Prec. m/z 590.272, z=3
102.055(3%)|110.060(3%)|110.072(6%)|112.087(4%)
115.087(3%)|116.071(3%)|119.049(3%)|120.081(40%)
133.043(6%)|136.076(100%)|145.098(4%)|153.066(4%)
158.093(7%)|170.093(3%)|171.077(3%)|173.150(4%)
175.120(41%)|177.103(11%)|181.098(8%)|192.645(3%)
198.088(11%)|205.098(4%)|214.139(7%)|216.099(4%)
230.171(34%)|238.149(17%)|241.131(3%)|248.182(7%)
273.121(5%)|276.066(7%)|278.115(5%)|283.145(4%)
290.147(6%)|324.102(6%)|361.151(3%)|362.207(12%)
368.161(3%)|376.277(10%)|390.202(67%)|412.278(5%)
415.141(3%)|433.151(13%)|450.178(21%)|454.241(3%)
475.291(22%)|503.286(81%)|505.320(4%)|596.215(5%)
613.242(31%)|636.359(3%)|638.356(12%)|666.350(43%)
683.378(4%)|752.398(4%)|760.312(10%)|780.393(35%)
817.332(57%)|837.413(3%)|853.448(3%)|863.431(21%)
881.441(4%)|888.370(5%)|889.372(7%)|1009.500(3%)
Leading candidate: (+229.16)-C(+57.02)IYNTAGFYC(+57.02)DR (very strong)
Modified residues: a TMT 6/10/11-plex tag on the N-terminus, carbamidomethylation on C1 and carbamidomethylation on C10; Formula: C74[13C]4H114N19[15N]O23S2; Monoisotopic mass: 1767.7912 Da; Bonds covered: 11 of 11; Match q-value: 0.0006; Protein's organism: Homo sapiens; Order not fixed by the main ion series: none
Annotated peaks: {"Y immonium": 136.076, "b2": 503.286, "b1": 390.202, "y6": 817.332, "b3": 666.350, "y1": 175.120, "F immonium": 120.081, "b4": 780.393, "intact tag": 230.171, "y4": 613.242, "a2": 475.291, "b5-18": 863.431, "y3": 450.178, "y3-17": 433.151, "a3": 638.356, "a1": 362.207, "int NT-18": 198.088, "int GF-28": 177.103, "y5": 760.312, "y1-17": 158.093, "int C(+57.02)D": 276.066, "C(cam) immonium": 133.043, "y2": 290.147, "int YC(+57.02)": 324.102, "y7": 888.370, "y4-17": 596.215, "int YN": 278.115, "y2-17": 273.121, "R-17 immonium": 112.087, "int NT": 216.099, "a4": 752.398, "b5": 881.441, "int GF": 205.098, "int GFY": 368.161, "a5": 853.448, "b7": 1009.500}

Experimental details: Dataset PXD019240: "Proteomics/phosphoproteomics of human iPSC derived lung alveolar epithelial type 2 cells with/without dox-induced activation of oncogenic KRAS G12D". Material from Homo sapiens was analysed. Recorded for this sample: strain: iPSC line with NKX2-1 GFP and SFTPC tdTomato reporters; material: iPSC-derived alveolar epithelial type 2 cells; genotype: doxycycline-inducible KRAS G12D in AAVS1; extract: whole proteome; tmt mix: doxycycline vs vehicle. Digestion of the proteins employed trypsin. Measurements were performed with Q Exactive HF-X as the instrument. Fragment peaks have been charge-reduced to 1+ wherever their charge could be determined.